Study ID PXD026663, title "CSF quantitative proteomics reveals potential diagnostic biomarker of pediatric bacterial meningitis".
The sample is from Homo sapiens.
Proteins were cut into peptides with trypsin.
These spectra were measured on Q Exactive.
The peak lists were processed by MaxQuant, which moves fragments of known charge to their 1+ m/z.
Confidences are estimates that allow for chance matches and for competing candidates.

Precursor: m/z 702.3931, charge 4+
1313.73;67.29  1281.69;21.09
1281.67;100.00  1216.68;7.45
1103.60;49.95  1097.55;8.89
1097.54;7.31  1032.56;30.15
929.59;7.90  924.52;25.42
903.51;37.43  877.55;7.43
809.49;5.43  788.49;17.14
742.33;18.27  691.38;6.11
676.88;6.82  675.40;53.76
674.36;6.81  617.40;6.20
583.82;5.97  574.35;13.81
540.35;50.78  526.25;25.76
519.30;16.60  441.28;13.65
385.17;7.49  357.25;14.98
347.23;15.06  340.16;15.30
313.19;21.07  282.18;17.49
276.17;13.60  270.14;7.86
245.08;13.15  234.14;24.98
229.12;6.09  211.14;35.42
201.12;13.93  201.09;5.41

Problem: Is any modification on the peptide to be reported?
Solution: No, none to report.

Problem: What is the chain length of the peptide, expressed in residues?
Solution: Residues: 26.

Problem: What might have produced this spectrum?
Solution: LAQKVPTADLEDVLPLAEDITNILSK
Confidence: 0.99

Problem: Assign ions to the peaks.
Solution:
int(AE)	201.09
int(LS)	201.12
int(LP)	211.14
int(DL)	229.12
y2	234.14
int(ED)	245.08
int(PTA)	270.14
int(PLA)	282.18
b3	313.19
y3	347.23
int(PTAD)	385.17
b4	441.28
b10 2+	519.30
int(PLAED)	526.25
b5	540.35
y5	574.35
b11 2+	583.82
y6	675.40
y7	788.49
b8	809.49
y8	903.51
b9	924.52
y9	1032.56
y10	1103.60
y11	1216.68
b12	1281.67
y12	1313.73

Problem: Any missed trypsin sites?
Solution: Yes, 1: after K4.

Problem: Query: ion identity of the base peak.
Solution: Ion: b12. m/z: 1281.67. Corresponds to the first 12 residues (LAQKVPTADLED), charge 1+.